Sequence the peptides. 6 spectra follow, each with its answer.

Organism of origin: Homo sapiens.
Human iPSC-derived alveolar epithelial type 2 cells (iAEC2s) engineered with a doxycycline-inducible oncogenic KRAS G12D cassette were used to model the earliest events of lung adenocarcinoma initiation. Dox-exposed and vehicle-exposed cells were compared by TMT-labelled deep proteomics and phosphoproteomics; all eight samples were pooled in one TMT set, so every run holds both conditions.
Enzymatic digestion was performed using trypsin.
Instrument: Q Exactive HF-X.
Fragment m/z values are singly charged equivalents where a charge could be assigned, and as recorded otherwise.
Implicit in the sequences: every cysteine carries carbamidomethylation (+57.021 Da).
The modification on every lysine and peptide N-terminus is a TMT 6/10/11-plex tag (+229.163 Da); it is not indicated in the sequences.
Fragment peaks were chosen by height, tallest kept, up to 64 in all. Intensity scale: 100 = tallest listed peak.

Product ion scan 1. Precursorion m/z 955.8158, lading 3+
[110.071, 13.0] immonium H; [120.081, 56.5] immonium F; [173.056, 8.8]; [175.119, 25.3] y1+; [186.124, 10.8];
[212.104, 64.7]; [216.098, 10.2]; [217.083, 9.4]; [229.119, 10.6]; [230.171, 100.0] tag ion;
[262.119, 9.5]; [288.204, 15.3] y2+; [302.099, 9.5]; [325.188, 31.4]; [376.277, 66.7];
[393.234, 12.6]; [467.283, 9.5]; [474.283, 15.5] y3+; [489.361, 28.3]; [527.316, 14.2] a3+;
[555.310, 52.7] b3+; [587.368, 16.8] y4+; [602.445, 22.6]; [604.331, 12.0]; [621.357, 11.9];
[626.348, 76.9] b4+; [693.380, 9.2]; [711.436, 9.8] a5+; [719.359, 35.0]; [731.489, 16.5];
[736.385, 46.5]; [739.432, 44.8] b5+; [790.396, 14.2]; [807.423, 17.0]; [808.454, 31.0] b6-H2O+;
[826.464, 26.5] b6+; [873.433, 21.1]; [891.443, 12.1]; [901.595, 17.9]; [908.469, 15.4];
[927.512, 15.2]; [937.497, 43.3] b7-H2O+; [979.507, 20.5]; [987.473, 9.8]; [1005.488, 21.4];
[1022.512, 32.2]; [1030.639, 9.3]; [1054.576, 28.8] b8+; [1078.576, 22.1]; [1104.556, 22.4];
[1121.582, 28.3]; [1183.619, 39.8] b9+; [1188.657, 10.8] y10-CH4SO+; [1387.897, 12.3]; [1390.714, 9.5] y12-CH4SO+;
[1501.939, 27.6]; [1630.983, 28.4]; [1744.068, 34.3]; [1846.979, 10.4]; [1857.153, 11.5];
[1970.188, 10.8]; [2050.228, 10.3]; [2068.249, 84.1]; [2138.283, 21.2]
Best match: STHALSEVEVESDSFM(ox)NAVLWLR (confidence 90%)
Explained intensity: 40%
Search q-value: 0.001

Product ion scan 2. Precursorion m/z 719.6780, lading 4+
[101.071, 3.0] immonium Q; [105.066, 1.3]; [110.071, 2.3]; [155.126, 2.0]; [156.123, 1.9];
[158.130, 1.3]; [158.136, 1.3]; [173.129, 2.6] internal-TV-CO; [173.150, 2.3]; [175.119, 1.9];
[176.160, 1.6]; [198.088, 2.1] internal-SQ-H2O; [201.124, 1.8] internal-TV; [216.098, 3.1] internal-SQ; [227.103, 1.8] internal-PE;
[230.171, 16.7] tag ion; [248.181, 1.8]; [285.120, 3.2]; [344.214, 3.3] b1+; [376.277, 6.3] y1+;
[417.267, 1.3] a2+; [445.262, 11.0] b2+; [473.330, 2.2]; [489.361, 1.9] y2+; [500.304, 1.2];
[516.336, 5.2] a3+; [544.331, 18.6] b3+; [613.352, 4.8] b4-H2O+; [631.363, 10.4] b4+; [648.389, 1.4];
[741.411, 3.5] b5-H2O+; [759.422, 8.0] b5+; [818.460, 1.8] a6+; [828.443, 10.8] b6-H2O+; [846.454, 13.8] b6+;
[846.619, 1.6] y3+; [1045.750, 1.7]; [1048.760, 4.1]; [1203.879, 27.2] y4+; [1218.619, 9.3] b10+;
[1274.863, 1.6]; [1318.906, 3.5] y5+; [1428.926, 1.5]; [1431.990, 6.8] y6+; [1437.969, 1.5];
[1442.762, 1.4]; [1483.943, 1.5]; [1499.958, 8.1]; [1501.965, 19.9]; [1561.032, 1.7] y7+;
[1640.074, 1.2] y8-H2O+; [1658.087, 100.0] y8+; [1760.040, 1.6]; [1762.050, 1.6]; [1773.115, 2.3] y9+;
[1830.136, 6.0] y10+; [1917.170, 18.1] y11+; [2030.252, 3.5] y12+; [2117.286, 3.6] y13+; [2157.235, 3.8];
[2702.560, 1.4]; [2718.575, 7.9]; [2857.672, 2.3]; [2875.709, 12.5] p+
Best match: NTVSQSISGDPEIDKKIK (confidence 99%)
Explained intensity: 79%
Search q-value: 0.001

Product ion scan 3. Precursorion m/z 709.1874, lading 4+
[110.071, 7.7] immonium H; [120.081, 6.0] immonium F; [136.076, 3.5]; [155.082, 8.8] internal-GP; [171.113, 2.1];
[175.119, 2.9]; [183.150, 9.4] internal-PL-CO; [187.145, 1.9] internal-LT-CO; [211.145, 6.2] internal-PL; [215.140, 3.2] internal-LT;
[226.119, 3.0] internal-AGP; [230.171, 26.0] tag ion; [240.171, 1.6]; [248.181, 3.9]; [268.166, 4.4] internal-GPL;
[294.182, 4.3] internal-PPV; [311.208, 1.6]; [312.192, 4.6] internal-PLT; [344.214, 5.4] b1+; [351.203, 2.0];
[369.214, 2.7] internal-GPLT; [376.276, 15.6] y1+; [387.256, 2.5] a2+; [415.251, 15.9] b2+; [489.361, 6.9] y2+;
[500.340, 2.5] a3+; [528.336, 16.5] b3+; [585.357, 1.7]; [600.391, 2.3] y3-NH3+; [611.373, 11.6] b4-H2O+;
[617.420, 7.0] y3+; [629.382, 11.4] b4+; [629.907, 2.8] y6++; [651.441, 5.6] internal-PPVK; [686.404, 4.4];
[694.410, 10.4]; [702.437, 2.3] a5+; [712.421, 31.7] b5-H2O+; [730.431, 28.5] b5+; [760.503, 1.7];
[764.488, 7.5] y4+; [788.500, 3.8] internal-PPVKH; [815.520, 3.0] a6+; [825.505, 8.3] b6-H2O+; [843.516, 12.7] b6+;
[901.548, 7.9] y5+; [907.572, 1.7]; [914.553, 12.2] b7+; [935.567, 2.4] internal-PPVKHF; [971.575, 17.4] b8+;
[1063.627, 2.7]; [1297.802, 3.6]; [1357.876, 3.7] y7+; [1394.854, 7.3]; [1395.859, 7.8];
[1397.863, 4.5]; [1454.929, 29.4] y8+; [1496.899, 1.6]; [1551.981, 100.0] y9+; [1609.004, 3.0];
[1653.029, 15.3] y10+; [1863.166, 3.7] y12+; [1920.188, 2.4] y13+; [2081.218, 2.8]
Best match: NALTTLAGPLTPPVKHFQLK (confidence 99%)
Explained intensity: 87%
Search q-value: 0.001

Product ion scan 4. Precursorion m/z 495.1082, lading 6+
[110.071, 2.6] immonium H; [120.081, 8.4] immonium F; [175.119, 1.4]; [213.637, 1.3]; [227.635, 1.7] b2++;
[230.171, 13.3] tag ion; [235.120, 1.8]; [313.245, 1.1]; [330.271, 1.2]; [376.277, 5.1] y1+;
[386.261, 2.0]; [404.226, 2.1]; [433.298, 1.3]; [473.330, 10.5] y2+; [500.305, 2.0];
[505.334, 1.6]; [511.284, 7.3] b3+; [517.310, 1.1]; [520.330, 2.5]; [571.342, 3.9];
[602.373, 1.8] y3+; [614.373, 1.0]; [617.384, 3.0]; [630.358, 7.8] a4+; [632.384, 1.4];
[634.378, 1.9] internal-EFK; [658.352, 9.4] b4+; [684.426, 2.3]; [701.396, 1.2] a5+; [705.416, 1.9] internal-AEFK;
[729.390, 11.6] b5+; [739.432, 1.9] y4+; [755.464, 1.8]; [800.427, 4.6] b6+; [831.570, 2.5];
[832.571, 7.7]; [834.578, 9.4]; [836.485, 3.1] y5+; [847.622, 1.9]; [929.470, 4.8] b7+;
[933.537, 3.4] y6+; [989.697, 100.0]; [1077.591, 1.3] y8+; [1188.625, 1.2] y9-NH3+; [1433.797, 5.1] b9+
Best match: SHGFAAEFKLVDQSGPPHEPK (confidence 99%)
Explained intensity: 42%
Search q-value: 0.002

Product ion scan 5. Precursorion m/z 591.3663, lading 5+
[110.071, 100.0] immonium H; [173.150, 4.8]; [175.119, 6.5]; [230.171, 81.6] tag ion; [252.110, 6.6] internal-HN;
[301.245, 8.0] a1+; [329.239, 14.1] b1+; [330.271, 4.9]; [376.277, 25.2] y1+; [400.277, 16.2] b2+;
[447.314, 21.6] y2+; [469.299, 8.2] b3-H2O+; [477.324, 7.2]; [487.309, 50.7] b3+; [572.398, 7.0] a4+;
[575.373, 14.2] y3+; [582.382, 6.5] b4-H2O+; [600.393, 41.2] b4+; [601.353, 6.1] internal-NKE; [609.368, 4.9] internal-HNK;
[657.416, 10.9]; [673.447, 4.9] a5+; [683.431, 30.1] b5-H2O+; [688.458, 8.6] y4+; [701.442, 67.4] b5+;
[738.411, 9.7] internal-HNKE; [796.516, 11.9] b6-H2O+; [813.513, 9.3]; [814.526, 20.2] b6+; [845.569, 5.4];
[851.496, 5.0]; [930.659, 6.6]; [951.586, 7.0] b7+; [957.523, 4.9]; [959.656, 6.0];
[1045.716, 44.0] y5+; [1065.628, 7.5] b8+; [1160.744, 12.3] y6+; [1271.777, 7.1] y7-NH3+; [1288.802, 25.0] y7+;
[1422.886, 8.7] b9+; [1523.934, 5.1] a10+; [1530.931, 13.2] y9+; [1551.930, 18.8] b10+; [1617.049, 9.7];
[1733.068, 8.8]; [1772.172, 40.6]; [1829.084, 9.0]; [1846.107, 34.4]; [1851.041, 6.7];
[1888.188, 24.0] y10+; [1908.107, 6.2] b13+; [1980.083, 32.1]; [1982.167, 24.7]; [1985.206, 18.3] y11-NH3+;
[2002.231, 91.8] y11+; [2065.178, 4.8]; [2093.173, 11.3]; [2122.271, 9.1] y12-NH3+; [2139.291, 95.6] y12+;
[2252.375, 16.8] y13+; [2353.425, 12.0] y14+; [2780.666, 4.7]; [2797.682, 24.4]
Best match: VASLTLHNKELQDKLQAK (confidence 99%)
Explained intensity: 78%
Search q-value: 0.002

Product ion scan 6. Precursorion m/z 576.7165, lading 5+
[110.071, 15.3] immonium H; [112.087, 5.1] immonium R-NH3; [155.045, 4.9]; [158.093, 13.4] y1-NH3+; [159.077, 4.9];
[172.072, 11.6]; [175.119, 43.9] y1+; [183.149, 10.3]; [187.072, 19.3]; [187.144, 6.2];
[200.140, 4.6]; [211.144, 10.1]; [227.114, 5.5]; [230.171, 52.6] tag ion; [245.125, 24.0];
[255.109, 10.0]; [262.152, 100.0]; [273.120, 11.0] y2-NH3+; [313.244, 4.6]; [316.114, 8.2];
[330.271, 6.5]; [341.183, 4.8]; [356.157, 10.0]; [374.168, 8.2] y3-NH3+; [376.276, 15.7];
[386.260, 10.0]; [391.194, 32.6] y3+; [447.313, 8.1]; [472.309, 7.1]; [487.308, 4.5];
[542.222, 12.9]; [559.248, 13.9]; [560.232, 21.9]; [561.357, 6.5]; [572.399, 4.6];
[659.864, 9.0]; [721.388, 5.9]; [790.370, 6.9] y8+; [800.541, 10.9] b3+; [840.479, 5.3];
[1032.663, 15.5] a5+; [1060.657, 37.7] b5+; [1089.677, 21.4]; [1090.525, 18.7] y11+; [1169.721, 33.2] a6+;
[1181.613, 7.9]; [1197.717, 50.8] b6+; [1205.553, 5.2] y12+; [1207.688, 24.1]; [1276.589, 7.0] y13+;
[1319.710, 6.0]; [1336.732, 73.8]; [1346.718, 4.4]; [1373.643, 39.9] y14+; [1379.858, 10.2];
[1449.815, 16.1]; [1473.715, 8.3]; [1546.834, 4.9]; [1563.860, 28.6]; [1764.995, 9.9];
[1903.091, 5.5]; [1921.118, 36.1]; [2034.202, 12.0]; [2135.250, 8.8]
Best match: VNKPYHPLVPADSGRPTGGSTDR (confidence 90%)
Explained intensity: 39%
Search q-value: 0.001